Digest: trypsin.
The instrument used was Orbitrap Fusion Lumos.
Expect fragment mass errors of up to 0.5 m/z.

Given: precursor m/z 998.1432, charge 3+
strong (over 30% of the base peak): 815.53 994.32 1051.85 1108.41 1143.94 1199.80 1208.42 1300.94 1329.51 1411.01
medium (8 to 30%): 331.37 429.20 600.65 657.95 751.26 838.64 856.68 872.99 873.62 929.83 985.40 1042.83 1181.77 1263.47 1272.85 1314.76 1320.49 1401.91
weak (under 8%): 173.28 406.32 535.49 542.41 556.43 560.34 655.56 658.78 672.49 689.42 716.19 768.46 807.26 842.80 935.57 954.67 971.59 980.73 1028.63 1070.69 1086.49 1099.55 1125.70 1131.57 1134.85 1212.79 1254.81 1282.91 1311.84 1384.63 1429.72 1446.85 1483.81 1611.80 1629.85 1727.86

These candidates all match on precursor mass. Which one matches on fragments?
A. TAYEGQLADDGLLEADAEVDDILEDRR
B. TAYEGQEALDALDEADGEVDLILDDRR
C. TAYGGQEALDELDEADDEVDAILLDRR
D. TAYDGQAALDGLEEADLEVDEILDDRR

Candidate C, TAYGGQEALDELDEADDEVDAILLDRR. Number of matched b and y ions: 4 for A, 5 for B, 26 for C and 8 for D.

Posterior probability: 99%
What each peak is: b2 = 173.28, y2 = 331.37, y7(2+) or y3-NH3 = 429.20, y4-NH3 = 542.41, b6-H2O = 560.34, y10(2+) = 600.65, y5-NH3 = 655.56, y11(2+) = 657.95, y5 = 672.49, b7-H2O = 689.42, y13(2+) = 751.26, y14(2+) = 815.53, y7-H2O = 838.64, y7 = 856.68, y15(2+) = 872.99, y16(2+) = 929.83, y8-NH3 = 954.67, y8 = 971.59, y17-H2O(2+) or y17-NH3(2+) = 985.40, y17(2+) = 994.32, y18-H2O(2+) = 1042.83, y18(2+) = 1051.85, y9 = 1070.69, y19(2+) = 1108.41, y20-H2O(2+) = 1134.85, y20(2+) = 1143.94, y10-H2O = 1181.77, y10 = 1199.80, y21(2+) = 1208.42, y22-H2O(2+) = 1263.47, y23(2+) = 1300.94, y11 = 1314.76, y24-H2O(2+) = 1320.49, y24(2+) = 1329.51, y25-H2O(2+) = 1401.91, y25(2+) = 1411.01, y12 = 1429.72, y13-NH3 = 1483.81, y14 = 1629.85, y15-NH3 = 1727.86